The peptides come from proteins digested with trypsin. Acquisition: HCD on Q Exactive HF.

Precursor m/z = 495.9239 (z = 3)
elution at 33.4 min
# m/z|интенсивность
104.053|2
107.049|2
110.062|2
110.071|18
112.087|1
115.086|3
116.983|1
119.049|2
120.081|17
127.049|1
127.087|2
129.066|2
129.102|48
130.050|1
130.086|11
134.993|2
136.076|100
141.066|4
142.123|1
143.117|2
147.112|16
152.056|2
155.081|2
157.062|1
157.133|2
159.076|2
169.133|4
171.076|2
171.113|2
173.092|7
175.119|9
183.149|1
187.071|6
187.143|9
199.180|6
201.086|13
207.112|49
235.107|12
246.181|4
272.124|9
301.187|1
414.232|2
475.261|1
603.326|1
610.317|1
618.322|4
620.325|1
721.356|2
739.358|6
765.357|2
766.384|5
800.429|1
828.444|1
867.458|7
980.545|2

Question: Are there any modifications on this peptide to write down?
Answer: No.

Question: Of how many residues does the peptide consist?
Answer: Length: 13 residues.

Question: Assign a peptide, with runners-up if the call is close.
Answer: AYAEALKENSYVK (prob. 99%)

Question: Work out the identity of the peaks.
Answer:
129.102: y1-18
130.086: y1-17
136.076: Imm-Y
147.112: y1
173.092: internal AE-28
201.086: internal AE
207.112: a2
235.107: b2
246.181: y2
272.124: internal AEA
610.317: y5
721.356: y6-18
739.358: y6
867.458: y7
980.545: y8

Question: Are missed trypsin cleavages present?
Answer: The missed-cleavage count is 1, with no cut after K7.

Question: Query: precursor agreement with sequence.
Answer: Error in ppm: -0.8 (calculated m/z 495.9243).

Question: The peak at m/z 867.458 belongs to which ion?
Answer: m/z 867.458 = y7; the last 7 residues (KENSYVK), charge 1+.